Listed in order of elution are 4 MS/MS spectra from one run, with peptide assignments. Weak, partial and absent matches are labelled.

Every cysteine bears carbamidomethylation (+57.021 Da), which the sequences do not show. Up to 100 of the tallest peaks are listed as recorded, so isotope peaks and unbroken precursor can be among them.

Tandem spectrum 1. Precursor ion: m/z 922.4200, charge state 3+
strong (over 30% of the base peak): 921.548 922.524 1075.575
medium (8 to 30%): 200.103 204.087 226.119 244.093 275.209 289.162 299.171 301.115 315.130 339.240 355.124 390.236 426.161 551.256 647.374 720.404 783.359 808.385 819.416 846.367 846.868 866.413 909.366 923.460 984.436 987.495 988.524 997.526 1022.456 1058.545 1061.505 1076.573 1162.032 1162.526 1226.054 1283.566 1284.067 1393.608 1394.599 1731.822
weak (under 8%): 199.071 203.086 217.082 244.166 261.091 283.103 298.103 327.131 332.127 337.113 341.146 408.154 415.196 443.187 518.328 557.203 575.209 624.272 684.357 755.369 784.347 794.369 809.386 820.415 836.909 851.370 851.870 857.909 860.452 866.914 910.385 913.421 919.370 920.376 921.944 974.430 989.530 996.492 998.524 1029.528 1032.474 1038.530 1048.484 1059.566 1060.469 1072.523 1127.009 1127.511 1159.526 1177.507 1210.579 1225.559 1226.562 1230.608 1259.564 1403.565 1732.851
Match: AQDGAAMEMQPLKSEEGGDGDEKDKK selected as M+1 [55%]; or AQDGAAMEMQ(+0.98)PLKSEEGGDGDEKDKK [35%]
Protein: Plasma membrane calcium-transporting ATPase 1 (ATP2B1, P20020)
Fragment annotation under the best match:
b2+	200.103
int(DGA)	244.093
y2+	275.209
b3-NH3+	298.103
int(QDG)	301.115
b3+	315.130
int(AME)	332.127
int(PLK)	339.240
b4-NH3+	355.124
y3+	390.236
a5+	415.196
b5-NH3+	426.161
b5+	443.187
y4+	518.328
y5+	647.374
int(PLKSEE)	684.357
b15++	794.369
y7+	819.416
y7+ iso1	820.415
y16-NH3++	857.909
y16++	866.413
y16++ iso1	866.914
y9-NH3+	974.430
y10+	1048.484
y11-H2O+	1159.526
y23++	1225.559
y23++ iso1	1226.054
y23++ iso2	1226.562
y13+	1393.608
y16+	1731.822

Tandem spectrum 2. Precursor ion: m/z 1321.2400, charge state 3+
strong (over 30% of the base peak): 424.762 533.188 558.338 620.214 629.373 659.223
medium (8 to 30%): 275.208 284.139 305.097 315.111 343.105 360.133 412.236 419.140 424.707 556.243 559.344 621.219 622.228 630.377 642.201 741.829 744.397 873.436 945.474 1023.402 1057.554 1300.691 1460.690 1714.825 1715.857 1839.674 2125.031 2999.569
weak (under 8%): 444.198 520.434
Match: (+43.01)-M(+15.99)MNNSGYSDAGLGLGDETDEMPSTEKDLAEDAPWKK [20%]; or (+43.01)-MMNNSGYSDAGLGLGDETDEM(+15.99)PSTEKDLAEDAPWKK [20%]; or (+43.01)-MM(+15.99)NNSGYSDAGLGLGDETDEMPSTEKDLAEDAPWKK [20%]
Fragment annotation under the best match:
y2+	275.208
int(MNN)	360.133
y4+	558.338
y4+ iso1	559.344
y5+	629.373
y5+ iso1	630.377
y6+	744.397
y7+	873.436
y9+	1057.554
y11+	1300.691
y15+	1714.825

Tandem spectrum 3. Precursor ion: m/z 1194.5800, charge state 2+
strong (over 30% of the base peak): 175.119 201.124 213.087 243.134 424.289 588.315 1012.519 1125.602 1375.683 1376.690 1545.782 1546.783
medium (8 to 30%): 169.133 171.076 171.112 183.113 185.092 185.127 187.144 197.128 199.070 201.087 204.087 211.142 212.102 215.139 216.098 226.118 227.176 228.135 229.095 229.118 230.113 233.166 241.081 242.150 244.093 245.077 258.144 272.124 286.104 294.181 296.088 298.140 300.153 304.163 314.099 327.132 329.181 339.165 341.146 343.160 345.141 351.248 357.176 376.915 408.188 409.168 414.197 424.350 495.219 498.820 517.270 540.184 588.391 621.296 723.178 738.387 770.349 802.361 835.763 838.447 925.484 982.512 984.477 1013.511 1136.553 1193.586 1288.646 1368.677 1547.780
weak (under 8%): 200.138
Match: DPDQTDGLGLSYLSSHIANVER selected as M+1 [90%]
Elemental formula: C101H159N29O38; Backbone bonds with an ion: 13 of 21; Protein: Gelsolin (GSN, P06396); Order not fixed by the main ion series: D3-L8, G9-L10, H16-I17, N19-V20
Fragment annotation:
y1+	175.119
a2+	185.092
b2+	213.087
int(GLG)	228.135
int(GLS)	258.144
y2+	304.163
int(DQT-H2O)	327.132
int(PDQ)	341.146
int(NVE)	343.160
int(DQT)	345.141
int(ANVE)	414.197
y4+	517.270
b5-NH3+	540.184
y5+	588.315
y7+	838.447
y8+	925.484
y9+	1012.519
y10+	1125.602
y21++	1136.553
y11+	1288.646
y12+	1375.683
y12+ iso1	1376.690
y14+	1545.782
y14+ iso1	1546.783
y14+ iso2	1547.780

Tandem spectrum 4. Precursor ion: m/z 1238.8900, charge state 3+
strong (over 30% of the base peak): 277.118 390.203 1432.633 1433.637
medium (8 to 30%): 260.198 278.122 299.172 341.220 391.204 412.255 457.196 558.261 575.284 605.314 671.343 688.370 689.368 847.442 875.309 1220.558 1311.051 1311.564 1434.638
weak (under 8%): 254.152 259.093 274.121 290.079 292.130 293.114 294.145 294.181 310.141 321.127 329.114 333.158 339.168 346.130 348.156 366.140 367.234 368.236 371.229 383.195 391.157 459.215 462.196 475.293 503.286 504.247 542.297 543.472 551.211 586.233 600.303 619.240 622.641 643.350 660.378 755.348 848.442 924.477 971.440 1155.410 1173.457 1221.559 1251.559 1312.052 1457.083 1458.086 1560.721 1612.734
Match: FEIINAIYEPTEEECEWKPDEEDEISEELK selected as M+1 [90%]
Elemental formula: C163H241N35O62S; Backbone bonds with an ion: 11 of 29; Protein: Nucleosome assembly protein 1-like 1 (NAP1L1, P55209); Order not fixed by the main ion series: F1-E2, N5-A6, I7-E9, P10-W17, P19-D20, E21-D23, E24-I25, S26-E28, L29-K30
Fragment annotation:
int(EE)	259.093
y2+	260.198
b2+	277.118
b2+ iso1	278.122
int(EC)	290.079
int(YE)	293.114
int(INA)	299.172
int(IIN)	341.220
y3-H2O+	371.229
b3+	390.203
b3+ iso1	391.204
int(IINA)	412.255
int(EPTE)	457.196
a4+	475.293
b4+	503.286
int(PTEEE)	586.233
b5-NH3+	600.303
y5+	605.314
b6-NH3+	671.343
b6+	688.370
b6+ iso1	689.368
y7+	847.442
y7+ iso1	848.442
y10+	1220.558
y10+ iso1	1221.559
y21++	1311.051
y12+	1432.633
y12+ iso1	1433.637
y12+ iso2	1434.638
y13+	1560.721

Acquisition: Sample source (organism): Homo sapiens. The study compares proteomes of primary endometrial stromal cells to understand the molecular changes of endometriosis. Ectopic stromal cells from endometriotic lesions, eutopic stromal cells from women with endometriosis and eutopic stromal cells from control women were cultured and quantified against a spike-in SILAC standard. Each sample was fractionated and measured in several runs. The sample: material: eutopic endometrial stromal cells; clinical group: control (no endometriosis); method: SILAC spike-in standard, Q Exactive LC-MS/MS. The peptides come from proteins digested with trypsin. Fragmentation was done with HCD.